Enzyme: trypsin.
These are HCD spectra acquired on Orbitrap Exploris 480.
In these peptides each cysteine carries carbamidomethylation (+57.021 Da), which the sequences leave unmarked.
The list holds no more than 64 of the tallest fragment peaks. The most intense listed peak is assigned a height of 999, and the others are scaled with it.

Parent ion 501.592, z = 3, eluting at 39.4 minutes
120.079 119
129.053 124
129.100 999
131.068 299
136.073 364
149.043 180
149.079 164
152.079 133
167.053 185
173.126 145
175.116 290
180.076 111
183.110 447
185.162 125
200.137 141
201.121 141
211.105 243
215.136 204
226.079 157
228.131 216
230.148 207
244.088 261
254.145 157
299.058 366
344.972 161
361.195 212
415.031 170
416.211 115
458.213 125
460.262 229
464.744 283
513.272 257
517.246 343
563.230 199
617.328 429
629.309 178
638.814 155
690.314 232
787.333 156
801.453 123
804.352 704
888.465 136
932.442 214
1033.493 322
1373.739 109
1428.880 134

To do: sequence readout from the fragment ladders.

The precursor m/z of 501.592 at charge 3+ translates to a neutral mass of 1501.754 Da.

y-ion ladder, read starting at the C-terminus, from H2O plus a proton (19.018):
y1 175.116: +156.098 = R
y2 361.195: +186.079 = W
y3 460.262: +99.067 = V
y5 690.314: +230.052 = tentatively D + D
y6 804.352: +114.038 = N
y7 932.442: +128.090 = K
y8 1033.493: +101.051 = T
Gap from the last y ion to MH+: 469.27 = residues left unassigned

These singly charged ions give only part of the sequence: [469.27 Da]TKN[230.052 Da]VWR.

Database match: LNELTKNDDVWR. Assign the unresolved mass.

LNEL weighs 469.254, for the gap of 469.27.
DD weighs 230.054, for the gap of 230.052.
Calculated mass 1501.753 Da; observed 1501.754 Da.

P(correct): 99%
Peak labels:
mz,ion
175.116,y1
361.195,y2
460.262,y3
690.314,y5
804.352,y6
932.442,y7
1033.493,y8
517.246,y8(2+)
228.131,b2
464.744,b8(2+)
787.333,y6-NH3
458.213,y7-NH3(2+)
629.309,y10-H2O(2+)
211.105,b2-NH3
200.137,a2